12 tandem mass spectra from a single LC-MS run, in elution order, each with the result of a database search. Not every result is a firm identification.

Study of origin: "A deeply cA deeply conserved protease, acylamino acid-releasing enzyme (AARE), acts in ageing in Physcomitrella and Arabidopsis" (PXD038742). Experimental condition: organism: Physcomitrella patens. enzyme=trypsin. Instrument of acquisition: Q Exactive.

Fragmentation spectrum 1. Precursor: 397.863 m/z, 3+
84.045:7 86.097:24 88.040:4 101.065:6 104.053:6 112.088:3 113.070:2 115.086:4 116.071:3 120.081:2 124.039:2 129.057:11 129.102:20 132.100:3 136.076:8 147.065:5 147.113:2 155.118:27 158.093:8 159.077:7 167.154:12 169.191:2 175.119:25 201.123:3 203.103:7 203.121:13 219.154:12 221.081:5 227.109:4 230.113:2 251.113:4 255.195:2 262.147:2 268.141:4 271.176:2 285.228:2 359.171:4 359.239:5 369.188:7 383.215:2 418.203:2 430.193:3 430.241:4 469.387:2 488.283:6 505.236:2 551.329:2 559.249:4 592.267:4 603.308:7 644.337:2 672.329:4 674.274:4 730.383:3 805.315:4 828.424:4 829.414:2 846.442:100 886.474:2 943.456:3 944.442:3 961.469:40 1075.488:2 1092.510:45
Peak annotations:
y1 +R	175.119
y3 +AI	359.239
y4 +E	488.283
y5 +D	603.308
y7 +SR	846.442
y8 +D	961.469
y9 +M	1092.510
y1-NH3	158.093
y2-NH3	271.176
y7-H2O	828.424
y7-NH3	829.414
y8-H2O	943.456
y8-NH3	944.442
y9-NH3	1075.488
a2	203.121
immonium E-H2O	84.045
immonium L/I	86.097
immonium D	88.040
immonium M	104.053
immonium R-NH3	112.088
Shortlist:
#1 VMDSRDEAIR | 98%
PTMs: none | Bonds covered: 7 of 9

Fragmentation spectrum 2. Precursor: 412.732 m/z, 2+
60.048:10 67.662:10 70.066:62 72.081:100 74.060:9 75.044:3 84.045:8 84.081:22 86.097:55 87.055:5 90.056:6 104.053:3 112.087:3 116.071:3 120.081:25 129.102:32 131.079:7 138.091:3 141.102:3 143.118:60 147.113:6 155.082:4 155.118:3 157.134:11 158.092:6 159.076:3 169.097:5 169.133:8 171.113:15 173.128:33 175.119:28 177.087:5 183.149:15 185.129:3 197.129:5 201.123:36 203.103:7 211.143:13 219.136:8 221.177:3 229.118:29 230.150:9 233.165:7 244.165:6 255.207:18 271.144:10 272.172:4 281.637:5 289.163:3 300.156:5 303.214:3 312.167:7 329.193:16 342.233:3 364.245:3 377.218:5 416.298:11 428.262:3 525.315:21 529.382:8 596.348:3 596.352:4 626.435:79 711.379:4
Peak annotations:
y1 +R	175.119
y2 +P	272.172
y5 +GPV	525.315
y6 +A	596.352
y7 +D	711.379
b2 +LD	229.118
b3 +A	300.156
y1-NH3	158.092
a2	201.123
immonium P	70.066
immonium V	72.081
immonium L/I	86.097
immonium R-NH3	112.087
Shortlist:
#1 LDAGPVPR | 45%

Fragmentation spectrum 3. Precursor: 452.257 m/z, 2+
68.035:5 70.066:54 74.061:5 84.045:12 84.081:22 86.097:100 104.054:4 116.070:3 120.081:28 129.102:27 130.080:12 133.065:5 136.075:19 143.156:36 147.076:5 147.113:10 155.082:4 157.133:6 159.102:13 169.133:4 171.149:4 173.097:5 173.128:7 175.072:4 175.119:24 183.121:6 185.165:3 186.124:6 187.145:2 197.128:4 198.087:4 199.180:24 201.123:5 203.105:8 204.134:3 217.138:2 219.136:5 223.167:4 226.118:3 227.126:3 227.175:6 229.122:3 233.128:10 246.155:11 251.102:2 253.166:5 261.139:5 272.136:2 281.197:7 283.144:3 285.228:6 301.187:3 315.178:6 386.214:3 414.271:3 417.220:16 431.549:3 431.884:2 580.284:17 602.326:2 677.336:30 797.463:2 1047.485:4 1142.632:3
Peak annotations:
y1 +R	175.119
y2 +A	246.155
y4 +GN	417.220
y5 +Y	580.284
y6 +P	677.336
b2 +II	227.175
a2	199.180
immonium P	70.066
immonium L/I	86.097
immonium Y	136.075
Shortlist:
#1 IIPYGNAR | 75%

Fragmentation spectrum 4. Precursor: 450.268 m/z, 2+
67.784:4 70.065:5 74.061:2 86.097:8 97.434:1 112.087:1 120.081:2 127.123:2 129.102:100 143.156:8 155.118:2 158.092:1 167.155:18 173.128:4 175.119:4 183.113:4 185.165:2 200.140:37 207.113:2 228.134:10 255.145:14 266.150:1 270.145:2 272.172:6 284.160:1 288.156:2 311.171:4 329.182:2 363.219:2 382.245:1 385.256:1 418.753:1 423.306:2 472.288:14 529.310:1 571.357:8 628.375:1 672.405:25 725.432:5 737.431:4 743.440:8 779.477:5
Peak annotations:
y1 +R	175.119
y2 +P	272.172
y3 +I	385.256
b2 +KA	200.140
b7^2	363.219
y1-NH3	158.092
y2-NH3	255.145
b2-NH3	183.113
immonium P	70.065
immonium L/I	86.097
immonium R-NH3	112.087
Shortlist:
#1 KADSIIPR | 40%
#2 MRARLPR | 25%
Different peptides fit this precursor.

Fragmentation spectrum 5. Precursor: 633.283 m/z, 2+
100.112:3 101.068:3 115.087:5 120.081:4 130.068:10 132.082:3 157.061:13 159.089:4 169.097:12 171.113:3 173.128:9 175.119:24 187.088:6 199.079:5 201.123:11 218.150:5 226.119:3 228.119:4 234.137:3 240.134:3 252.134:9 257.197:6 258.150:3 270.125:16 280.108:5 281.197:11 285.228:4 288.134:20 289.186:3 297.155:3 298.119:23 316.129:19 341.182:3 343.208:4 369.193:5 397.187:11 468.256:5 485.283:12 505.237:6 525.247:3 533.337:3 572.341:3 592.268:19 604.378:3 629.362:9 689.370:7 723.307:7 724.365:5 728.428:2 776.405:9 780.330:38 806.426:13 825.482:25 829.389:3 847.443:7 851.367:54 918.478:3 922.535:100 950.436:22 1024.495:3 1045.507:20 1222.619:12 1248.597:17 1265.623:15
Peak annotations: none
Shortlist: unassigned
Some peaks fit a peptide that may have been co-isolated: ATPAPPVGPALGSK [z=2] - b4 341.182, y6 572.341, y7 629.362, y8 728.428, y9 825.482, y10 922.535

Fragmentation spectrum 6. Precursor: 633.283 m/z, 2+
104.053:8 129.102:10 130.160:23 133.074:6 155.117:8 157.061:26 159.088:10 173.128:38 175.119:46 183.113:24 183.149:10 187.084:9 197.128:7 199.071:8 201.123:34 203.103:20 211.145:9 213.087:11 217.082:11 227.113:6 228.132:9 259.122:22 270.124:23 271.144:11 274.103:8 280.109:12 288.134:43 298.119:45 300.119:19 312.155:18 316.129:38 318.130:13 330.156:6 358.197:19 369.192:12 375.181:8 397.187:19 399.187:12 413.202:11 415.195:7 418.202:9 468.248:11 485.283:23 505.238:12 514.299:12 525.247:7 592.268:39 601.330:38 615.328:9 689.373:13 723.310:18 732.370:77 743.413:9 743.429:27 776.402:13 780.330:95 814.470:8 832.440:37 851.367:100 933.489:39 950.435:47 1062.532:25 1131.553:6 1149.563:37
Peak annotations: none
Shortlist: unidentified

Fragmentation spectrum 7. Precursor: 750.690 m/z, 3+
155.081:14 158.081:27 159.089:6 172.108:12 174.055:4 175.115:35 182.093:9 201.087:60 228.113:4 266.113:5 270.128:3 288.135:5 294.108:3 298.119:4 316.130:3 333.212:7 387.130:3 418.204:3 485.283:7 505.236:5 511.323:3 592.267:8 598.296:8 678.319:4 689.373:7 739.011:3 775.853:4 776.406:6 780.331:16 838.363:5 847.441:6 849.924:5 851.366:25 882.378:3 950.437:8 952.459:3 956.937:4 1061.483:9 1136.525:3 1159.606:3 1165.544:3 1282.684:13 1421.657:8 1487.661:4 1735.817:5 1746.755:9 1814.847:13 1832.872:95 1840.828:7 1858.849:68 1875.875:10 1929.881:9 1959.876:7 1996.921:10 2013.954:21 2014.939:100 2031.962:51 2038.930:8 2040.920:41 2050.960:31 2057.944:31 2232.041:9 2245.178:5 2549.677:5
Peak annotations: none
Shortlist: no confident match

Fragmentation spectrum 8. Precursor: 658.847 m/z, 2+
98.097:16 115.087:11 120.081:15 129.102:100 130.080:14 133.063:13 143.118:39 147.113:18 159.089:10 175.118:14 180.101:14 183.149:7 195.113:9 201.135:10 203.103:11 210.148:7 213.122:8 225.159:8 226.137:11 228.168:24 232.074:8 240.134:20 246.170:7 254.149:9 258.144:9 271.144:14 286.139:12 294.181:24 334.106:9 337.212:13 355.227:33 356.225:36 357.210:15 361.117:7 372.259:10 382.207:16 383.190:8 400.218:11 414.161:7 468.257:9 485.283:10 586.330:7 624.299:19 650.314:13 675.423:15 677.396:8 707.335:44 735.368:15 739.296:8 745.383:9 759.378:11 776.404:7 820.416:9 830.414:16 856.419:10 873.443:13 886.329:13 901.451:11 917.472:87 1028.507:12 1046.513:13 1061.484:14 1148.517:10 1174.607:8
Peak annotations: none
Shortlist: none found

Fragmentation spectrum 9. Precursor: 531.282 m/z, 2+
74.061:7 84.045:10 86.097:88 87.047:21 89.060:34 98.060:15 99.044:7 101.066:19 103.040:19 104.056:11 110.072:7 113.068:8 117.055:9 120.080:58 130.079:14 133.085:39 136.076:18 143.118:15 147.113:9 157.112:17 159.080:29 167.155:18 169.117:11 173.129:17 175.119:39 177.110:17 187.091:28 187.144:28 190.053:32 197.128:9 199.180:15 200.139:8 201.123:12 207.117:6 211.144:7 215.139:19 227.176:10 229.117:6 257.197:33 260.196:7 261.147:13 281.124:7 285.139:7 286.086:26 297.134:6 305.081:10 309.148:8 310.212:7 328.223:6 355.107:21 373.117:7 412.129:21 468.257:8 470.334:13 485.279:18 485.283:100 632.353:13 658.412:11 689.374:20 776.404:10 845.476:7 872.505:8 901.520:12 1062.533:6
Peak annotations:
y1 +K	147.113
y2 +I	260.196
y4 +PL	470.334
y6 +ST	658.412
y8 +DV	872.505
b1 +(ac)-M(ox)	190.053
b2 +D	305.081
immonium T	74.061
immonium L/I	86.097
Shortlist:
#1 (ac)-M(ox)DVSTPLIK | 75%

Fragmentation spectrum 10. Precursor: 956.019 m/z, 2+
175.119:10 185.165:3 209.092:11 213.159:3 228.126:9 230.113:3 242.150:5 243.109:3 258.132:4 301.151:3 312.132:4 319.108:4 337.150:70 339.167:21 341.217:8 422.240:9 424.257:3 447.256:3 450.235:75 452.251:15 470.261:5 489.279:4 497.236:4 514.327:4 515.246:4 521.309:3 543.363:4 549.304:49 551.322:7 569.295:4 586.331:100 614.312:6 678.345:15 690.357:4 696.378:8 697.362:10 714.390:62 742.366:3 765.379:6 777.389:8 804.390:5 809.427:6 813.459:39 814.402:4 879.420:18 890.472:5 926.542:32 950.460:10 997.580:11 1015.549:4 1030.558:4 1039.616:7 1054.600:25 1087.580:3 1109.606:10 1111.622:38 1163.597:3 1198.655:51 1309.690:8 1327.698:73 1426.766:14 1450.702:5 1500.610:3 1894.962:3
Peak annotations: none
Shortlist: not identified

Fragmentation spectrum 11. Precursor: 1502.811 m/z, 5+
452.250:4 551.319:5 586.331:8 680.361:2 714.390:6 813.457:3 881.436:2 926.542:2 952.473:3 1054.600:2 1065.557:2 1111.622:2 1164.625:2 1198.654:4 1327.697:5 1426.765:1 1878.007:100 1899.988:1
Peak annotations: none
Shortlist: no confident match

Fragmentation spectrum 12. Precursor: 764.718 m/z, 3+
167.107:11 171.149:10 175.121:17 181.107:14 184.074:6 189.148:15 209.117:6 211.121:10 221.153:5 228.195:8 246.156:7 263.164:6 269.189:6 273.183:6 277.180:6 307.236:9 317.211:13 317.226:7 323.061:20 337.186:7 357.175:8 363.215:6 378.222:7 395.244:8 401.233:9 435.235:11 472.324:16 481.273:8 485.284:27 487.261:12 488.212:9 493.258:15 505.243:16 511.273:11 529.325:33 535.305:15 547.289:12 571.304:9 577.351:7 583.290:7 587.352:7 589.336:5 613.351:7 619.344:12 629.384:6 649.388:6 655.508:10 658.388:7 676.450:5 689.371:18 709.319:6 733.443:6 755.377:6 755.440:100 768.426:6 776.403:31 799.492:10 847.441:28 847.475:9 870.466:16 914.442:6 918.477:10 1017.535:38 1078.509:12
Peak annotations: none
Shortlist: no confident match
Some peaks fit a peptide that may have been co-isolated: TM(ox)PGVTAPFENIFDPADLLAR [z=3] - y1 175.121, y2 246.156, y4 472.324, y5 587.352, y6 658.388, y7 755.440, y8 870.466, y9 1017.535